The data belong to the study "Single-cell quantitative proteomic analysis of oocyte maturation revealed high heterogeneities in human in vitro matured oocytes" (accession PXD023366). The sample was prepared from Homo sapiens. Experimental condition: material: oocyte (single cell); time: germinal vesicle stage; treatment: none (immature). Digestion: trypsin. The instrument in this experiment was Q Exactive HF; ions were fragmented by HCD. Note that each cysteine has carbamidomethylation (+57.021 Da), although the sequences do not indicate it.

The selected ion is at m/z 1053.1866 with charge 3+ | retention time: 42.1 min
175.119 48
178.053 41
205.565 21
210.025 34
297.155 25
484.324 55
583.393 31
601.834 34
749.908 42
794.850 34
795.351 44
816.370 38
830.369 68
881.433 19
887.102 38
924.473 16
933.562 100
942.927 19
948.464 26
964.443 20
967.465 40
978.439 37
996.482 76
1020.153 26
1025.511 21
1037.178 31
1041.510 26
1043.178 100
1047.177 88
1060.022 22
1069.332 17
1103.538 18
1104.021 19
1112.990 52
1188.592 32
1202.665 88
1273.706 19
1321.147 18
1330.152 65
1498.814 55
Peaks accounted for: -
Peptide matches: no peptide assigned
Observed mass: 3156.538 Da